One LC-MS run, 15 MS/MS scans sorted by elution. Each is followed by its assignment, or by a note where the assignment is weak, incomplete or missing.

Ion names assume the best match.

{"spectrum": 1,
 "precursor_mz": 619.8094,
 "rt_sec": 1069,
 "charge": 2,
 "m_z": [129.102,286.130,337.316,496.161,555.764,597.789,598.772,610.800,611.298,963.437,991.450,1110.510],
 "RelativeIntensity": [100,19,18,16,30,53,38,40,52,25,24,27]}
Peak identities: 963.437 y8; 1110.510 y9; 555.764 y9^2; 991.450 b8; 129.102 y1-18; 610.800 prec-18^2; 611.298 prec-17^2
Assignment: KFEEQGIHTK + a sodium ion in place of a proton (+21.982 Da) (site open)
Conf.: tentative

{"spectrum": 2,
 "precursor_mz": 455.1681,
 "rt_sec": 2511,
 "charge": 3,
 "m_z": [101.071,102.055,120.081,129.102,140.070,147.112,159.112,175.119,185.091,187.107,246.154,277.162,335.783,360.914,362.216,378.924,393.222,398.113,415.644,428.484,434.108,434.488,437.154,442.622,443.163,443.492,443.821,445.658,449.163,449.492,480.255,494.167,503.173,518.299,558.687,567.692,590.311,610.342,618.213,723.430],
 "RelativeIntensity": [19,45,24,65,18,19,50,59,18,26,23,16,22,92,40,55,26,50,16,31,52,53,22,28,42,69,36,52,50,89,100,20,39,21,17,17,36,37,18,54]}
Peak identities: 175.119 y1; 246.154 y2; 393.222 y3; 480.255 y4; 445.658 y7^2; 503.173 y8^2; 335.783 y8^3; 567.692 y9^2; 618.213 y10^2; 494.167 y8-18^2; 558.687 y9-18^2; 101.071 a1; 449.163 prec-18^3; 449.492 prec-17^3; 102.055 immonium E; 120.081 immonium F
Assignment: QTEDC[+57.0215]PDSFAR and a calcium ion in place of two protons (+37.947 Da), position not fixed by the fragments
Conf.: fairly confident

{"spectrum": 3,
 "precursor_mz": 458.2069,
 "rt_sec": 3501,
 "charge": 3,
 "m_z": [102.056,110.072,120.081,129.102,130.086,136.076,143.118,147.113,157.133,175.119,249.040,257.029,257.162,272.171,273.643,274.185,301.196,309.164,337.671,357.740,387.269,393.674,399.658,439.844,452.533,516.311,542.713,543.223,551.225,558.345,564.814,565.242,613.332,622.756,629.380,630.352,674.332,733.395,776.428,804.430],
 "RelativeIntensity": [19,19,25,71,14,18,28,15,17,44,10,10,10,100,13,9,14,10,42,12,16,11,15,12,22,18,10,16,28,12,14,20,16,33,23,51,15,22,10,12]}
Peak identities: none
Assignment: none found

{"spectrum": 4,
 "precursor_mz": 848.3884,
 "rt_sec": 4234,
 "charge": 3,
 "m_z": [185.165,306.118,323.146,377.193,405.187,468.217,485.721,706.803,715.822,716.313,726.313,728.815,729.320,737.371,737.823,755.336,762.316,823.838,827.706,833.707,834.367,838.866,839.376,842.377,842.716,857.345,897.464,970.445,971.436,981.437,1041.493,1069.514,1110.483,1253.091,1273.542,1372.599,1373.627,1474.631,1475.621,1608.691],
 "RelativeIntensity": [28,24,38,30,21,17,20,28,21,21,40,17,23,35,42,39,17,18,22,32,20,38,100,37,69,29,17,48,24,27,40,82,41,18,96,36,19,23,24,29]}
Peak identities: 897.464 y8; 1474.631 y13; 737.823 y13^2; 726.313 b6; 857.345 b7; 970.445 b8; 485.721 b8^2; 1069.514 b9; 715.822 b12^2; 823.838 b14^2; 728.815 y13-18^2; 729.320 y13-17^2; 706.803 b12-18^2; 842.377 prec-18^3; 842.716 prec-17^3
Assignment: DRQNPDMLVPPETDHGTVENLK with a potassium ion in place of a proton (+37.956 Da); the site is not settled
Conf.: tentative

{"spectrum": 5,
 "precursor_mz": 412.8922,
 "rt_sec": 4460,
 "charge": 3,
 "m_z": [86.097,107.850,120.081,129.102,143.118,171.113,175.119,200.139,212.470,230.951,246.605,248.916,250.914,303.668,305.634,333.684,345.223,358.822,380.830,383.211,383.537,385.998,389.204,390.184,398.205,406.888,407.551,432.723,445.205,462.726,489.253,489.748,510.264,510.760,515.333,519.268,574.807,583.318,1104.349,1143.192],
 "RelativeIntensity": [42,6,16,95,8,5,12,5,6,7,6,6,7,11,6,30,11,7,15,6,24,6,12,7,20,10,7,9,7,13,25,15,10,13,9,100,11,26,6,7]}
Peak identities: 175.119 y1; 345.223 y3; 515.333 y5; 398.205 y7^2; 462.726 y8^2; 519.268 y9^2; 583.318 y10^2; 200.139 b2; 390.184 b7^2; 510.264 y9-18^2; 574.807 y10-17^2; 406.888 prec-18^3; 143.118 internal LG-28; 171.113 internal LG; 86.097 immonium L/I
Assignment: AKLEELGLGLR with a calcium ion in place of two protons (+37.947 Da); the site is not settled
Conf.: fairly confident

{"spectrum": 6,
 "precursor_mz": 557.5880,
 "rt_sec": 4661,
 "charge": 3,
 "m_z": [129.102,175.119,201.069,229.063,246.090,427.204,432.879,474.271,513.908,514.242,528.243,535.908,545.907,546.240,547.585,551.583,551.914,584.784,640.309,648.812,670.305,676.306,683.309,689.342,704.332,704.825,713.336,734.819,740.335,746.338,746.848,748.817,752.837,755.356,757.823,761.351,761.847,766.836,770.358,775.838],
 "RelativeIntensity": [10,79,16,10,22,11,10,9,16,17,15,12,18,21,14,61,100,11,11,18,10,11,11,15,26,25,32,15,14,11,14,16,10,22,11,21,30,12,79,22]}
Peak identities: 175.119 y1; 528.243 y9^2; 584.784 y10^2; 648.812 y11^2; 432.879 y11^3; 713.336 y12^2; 770.358 y13^2; 513.908 y13^3; 246.090 b2; 704.332 y12-18^2; 704.825 y12-17^2; 761.351 y13-18^2; 761.847 y13-17^2; 229.063 b2-17; 551.583 prec-18^3; 551.914 prec-17^3; 514.242 y13^3+i
Assignment: MNEQISQLSQGIER with a calcium ion in place of two protons (+37.947 Da) (unlocalised)
Conf.: doubtful

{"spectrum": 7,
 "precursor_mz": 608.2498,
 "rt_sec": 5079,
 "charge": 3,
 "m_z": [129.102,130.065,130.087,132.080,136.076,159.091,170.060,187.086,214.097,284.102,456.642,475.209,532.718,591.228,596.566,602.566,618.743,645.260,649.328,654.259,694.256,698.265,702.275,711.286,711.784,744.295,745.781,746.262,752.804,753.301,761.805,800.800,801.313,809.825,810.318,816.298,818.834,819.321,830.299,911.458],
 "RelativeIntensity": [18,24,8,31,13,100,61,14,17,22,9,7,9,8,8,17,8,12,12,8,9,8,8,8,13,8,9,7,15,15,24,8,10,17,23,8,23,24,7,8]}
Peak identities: 649.328 y6; 911.458 y8; 532.718 y9^2; 618.743 y11^2; 654.259 y12^2; 711.286 y13^2; 761.805 y14^2; 818.834 y15^2; 129.102 y1-18; 130.087 y1-17; 645.260 y12-18^2; 702.275 y13-18^2; 752.804 y14-18^2; 753.301 y14-17^2; 809.825 y15-18^2; 810.318 y15-17^2; 284.102 b2-17; 602.566 prec-17^3; 136.076 immonium Y; 159.091 immonium W
Assignment: WNTNAGDDYVSNGPFK plus a calcium ion in place of two protons (+37.947 Da), site not determined
Conf.: fairly confident

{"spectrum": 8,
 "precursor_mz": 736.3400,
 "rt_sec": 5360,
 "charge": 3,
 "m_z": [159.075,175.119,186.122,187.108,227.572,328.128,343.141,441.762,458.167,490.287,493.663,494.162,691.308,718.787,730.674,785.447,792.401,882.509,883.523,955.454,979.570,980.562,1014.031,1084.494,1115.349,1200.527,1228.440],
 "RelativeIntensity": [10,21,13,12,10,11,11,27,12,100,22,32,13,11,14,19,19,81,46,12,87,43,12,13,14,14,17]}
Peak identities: 175.119 y1; 785.447 y7; 882.509 y8; 441.762 y8^2; 979.570 y9; 490.287 y9^2; 493.663 b8^2; 1115.349 b9; 1228.440 b10; 730.674 prec-17^3
Assignment: VFNREDGDELPPGVNQLVR with an iron(III) ion in place of three protons (+52.911 Da) (unlocalised)
Conf.: tentative

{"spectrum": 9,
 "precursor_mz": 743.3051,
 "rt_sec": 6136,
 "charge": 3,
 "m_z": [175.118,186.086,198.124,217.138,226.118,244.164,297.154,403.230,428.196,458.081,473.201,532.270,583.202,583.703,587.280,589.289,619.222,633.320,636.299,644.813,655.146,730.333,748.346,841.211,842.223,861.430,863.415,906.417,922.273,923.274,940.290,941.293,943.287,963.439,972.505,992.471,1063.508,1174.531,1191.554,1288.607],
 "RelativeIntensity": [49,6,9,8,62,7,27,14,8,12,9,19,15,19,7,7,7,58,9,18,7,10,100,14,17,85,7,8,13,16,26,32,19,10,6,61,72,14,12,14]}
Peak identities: 175.118 y1; 403.230 y3; 532.270 y4; 633.320 y5; 748.346 y6; 861.430 y7; 992.471 y8; 1063.508 y9; 1191.554 y10; 1288.607 y11; 644.813 y11^2; 473.201 b5; 655.146 b6; 841.211 b8; 940.290 b9; 730.333 y6-18; 1174.531 y10-17; 587.280 y10-18^2; 636.299 y11-17^2; 922.273 b9-18; 923.274 b9-17; 186.086 internal NA; 198.124 internal PQ-28; 226.118 internal PQ; 297.154 internal PQA; 428.196 internal PQAM
Assignment: ASENAEADVPQAMIDTELDR with an iron(III) ion in place of three protons (+52.911 Da); the site is not settled
Conf.: fairly confident

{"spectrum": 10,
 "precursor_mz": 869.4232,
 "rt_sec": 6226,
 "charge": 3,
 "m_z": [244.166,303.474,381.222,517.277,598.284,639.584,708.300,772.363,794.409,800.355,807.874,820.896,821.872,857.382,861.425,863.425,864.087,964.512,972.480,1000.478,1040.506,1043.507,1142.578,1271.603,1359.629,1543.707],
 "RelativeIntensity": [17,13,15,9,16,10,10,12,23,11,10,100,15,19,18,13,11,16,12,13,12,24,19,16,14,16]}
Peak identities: 794.409 y8; 964.512 y10; 1040.506 y19^2; 708.300 b13^2; 821.872 b15^2; 857.382 b16^2; 863.425 prec-18^3
Assignment: LGAGLDHLELNEDQVAVGGGYSVVR plus a calcium ion in place of two protons (+37.947 Da), site not determined
Conf.: tentative

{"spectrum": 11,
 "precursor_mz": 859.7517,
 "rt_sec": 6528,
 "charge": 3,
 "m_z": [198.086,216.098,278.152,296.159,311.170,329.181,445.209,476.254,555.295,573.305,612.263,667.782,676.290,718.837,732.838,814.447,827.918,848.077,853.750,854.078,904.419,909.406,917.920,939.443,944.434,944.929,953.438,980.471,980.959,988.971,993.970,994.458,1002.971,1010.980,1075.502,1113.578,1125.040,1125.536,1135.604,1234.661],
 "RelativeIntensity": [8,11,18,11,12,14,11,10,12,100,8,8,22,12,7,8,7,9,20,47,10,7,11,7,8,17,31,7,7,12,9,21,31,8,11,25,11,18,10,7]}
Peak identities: 278.152 y2; 476.254 y4; 573.305 y5; 814.447 y8; 1113.578 y11; 904.419 y17^2; 1010.980 y19^2; 1075.502 y20^2; 1125.040 y21^2; 216.098 b2; 329.181 b3; 555.295 y5-18; 198.086 b2-18; 311.170 b3-18; 853.750 prec-18^3; 854.078 prec-17^3; 296.159 internal PPT; 1125.536 y21^2+i
Assignment: QSIVENVTQGEQIPAMAAVPPTMK plus a calcium ion in place of two protons (+37.947 Da), site not determined
Conf.: tentative

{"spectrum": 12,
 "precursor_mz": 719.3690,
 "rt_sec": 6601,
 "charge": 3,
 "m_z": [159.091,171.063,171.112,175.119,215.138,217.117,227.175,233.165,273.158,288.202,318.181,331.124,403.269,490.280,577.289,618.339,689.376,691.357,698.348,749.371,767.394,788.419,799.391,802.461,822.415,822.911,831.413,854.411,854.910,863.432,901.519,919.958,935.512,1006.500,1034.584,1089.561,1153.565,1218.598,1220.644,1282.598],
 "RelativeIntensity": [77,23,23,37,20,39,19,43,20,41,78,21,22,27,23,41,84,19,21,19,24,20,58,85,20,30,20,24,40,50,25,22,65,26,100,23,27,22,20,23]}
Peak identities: 175.119 y1; 288.202 y2; 788.419 y6; 1006.500 y8; 1153.565 y9; 577.289 y9^2; 1282.598 y10; 698.348 y11^2; 799.391 y13^2; 863.432 y14^2; 919.958 y15^2; 171.112 b2; 318.181 b3; 1089.561 y9-64; 767.394 y13-64^2; 854.411 y14-18^2; 854.910 y14-17^2
Assignment: LGFIQTTLEFAM[+15.9949]QDKELR
Conf.: fairly confident
Intensity explained: 39%

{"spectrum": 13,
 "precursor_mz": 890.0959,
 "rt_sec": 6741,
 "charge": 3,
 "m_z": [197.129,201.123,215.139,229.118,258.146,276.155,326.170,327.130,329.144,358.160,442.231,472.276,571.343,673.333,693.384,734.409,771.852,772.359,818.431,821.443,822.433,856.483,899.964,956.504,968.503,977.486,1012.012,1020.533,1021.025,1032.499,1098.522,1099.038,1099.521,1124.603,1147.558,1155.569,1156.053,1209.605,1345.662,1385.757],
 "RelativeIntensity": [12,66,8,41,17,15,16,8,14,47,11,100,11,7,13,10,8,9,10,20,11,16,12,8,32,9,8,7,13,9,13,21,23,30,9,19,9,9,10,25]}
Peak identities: 276.155 y2; 472.276 y4; 571.343 y5; 734.409 y6; 821.443 y7; 968.503 y8; 1124.603 y10; 977.486 y17^2; 1099.521 y19^2; 1156.053 y20^2; 229.118 b2; 358.160 b3; 258.146 y2-18; 1147.558 y20-17^2; 201.123 a2; 197.129 internal VP; 326.170 internal PVE
Assignment: DLEIDESAQYDKIGVFSYVPVEK and an aluminium ion in place of three protons (+23.958 Da), position not fixed by the fragments
Conf.: fairly confident

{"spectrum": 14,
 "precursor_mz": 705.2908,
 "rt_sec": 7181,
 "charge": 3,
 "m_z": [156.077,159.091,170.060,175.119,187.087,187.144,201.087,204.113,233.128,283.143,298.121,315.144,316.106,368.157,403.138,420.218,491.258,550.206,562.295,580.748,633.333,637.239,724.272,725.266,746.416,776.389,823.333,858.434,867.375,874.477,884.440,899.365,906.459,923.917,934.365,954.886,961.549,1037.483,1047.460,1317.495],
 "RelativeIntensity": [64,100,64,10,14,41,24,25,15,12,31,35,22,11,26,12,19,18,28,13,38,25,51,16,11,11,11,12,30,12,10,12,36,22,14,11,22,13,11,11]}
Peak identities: 156.077 y1; 316.106 y2; 403.138 y3; 550.206 y4; 637.239 y5; 724.272 y6; 823.333 y7; 315.144 b2; 934.365 b7; 298.121 b2-17; 368.157 internal YFG; 159.091 immonium W
Assignment: WQYFGIDLDEVSSFSC[+57.0215]H with an aluminium ion in place of three protons (+23.958 Da); the site is not settled
Conf.: fairly confident

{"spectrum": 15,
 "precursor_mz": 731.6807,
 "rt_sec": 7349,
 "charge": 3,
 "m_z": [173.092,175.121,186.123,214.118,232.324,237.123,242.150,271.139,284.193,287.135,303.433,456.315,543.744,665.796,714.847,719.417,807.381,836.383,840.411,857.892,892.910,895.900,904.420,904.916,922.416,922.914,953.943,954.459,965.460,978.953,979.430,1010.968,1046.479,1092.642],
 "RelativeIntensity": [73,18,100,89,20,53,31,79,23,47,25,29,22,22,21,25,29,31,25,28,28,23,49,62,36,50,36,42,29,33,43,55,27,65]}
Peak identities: 237.123 y2; 904.420 y15^2; 953.943 y16^2; 1010.968 y17^2; 1046.479 y18^2; 173.092 b2; 287.135 b3; 857.892 b15^2; 922.416 b16^2; 978.953 b17^2; 895.900 y15-17^2; 904.916 y15^2+i; 922.914 b16^2+i
Assignment: TANVELTKEDISFIDELFA + a calcium ion in place of two protons (+37.947 Da) (site open)
Conf.: tentative

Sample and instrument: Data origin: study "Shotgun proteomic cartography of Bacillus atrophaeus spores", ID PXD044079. Sampled organism(s): Bacillus atrophaeus ATCC 9372. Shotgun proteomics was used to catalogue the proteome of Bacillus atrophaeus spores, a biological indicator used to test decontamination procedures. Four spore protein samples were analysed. Recorded for this sample: strain: ATCC 9372; material: spores; extract: SDS-PAGE single band, trypsin digest. Protein digestion was performed with trypsin. Spectra from Q Exactive HF.